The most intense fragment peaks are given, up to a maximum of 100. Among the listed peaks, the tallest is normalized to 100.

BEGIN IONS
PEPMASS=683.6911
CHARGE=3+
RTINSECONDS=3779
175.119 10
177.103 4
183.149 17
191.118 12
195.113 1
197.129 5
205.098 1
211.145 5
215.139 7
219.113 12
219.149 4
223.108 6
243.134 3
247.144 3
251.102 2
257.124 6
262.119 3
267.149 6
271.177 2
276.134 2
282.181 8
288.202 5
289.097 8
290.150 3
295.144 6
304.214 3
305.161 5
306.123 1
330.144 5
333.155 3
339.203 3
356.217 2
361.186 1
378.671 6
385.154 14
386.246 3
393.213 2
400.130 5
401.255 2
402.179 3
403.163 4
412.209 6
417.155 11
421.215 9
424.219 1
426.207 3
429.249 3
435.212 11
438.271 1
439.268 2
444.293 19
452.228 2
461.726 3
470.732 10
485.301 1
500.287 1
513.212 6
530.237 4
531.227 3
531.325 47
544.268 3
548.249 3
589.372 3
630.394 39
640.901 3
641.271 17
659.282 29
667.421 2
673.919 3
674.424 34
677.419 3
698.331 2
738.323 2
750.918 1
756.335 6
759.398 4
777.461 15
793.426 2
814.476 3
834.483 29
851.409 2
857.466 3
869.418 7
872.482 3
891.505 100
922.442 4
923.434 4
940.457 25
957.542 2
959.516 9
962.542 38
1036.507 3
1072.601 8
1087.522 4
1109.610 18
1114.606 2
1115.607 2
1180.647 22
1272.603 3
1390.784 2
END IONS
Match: ELC[Carbamidomethyl]QQPIAFAGGFVSGVLR
Certainty: 99%
Not ruled out: nothing close
Calculated monoisotopic mass: 2048.0513 Da
Bonds covered: 16 of 18
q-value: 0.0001
Source protein: UPF0426 protein ssl0294 (ssl0294, P74786)
Residues: 12-30
Explained peaks: y1+ = 175.119, y2+ = 288.202, y4+ = 444.293, y5+ = 531.325, y6+ = 630.394, y7+ = 777.461, y8+ = 834.483, y9+ = 891.505, y10+ = 962.542, y11+ = 1109.610, y12+ = 1180.647, y14+ = 1390.784, b2+ = 243.134, b3+ = 403.163, b4+ = 531.227, b5+ = 659.282, b6+ = 756.335, b7+ = 869.418, b8+ = 940.457, b9+ = 1087.522, b12+ = 1272.603, y2-NH3+ = 271.177, y15-H2O++ = 750.918, b3-H2O+ = 385.154, b4-H2O+ = 513.212, b5-H2O+ = 641.271, b6-H2O+ = 738.323, b7-H2O+ = 851.409, b8-H2O+ = 922.442, b8-NH3+ = 923.434, a2+ = 215.139, internal-GF-CO = 177.103, internal-PI-CO = 183.149, internal-AF-CO = 191.118, internal-GF = 205.098, internal-PI = 211.145, internal-AF = 219.113, internal-FV-CO = 219.149, internal-FV = 247.144, internal-QQ = 257.124, internal-GGF = 262.119, internal-FAG = 276.134, internal-PIA = 282.181, internal-C[Carbamidomethyl]Q = 289.097, internal-AFA = 290.150, internal-FAGG = 333.155, internal-QPI = 339.203, internal-GGFV = 361.186, internal-LC[Carbamidomethyl]Q = 402.179, internal-C[Carbamidomethyl]QQ = 417.155, internal-PIAF = 429.249, internal-PIAFA = 500.287, internal-LC[Carbamidomethyl]QQ = 530.237
Likely co-fragmented peptide: FFLSLEDNLLR (2+), giving b2+ = 295.144, y6+ = 759.398, y7+ = 872.482, y8+ = 959.516, y9+ = 1072.601

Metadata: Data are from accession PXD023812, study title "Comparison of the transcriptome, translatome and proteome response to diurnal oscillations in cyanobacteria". The analysed material came from Synechocystis sp. PCC 6803 substr. GT-I. Experimental condition: strain: PCC 6803 substrain GT-I; material: cells; medium: BG-11; setting: turbidostat photobioreactor, artificial day-night light regime, 7% CO2. Digestion of the proteins employed trypsin. MS instrument: Q Exactive HF | fragmentation: HCD.